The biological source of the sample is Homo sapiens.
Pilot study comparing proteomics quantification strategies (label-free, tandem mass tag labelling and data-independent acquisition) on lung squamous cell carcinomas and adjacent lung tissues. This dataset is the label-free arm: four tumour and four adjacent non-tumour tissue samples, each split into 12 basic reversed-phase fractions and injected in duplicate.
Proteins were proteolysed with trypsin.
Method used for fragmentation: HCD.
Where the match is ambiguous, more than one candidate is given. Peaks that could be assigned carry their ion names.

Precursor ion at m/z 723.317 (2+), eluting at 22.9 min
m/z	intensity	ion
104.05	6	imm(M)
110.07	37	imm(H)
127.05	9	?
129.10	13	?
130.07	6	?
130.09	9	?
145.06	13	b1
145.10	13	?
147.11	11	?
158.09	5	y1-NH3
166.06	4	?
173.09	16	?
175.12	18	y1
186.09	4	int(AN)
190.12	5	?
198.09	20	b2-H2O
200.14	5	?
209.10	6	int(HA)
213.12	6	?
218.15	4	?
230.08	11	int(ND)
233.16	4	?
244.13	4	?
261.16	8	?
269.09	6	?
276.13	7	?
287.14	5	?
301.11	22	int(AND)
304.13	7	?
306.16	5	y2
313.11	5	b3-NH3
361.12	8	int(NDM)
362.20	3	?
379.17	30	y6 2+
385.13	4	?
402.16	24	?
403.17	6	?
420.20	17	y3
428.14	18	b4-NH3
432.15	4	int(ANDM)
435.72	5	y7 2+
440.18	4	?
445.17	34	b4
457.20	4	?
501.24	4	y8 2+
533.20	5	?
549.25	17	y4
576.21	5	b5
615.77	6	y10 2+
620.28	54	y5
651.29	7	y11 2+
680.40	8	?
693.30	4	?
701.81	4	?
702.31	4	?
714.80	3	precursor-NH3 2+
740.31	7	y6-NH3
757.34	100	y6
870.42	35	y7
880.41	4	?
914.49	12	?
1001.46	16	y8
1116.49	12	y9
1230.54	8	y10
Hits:
  (carb)-TANDMIHAENMR: secure, 99%
Modified residues: carbamylation on the N-terminus | Chemical formula: C56H92N20O21S2 | Theoretical neutral mass: 1444.6187 Da | Bonds covered: 11 of 11 | Source protein: Moesin (MSN, P26038) | Residues whose order the peaks leave open: none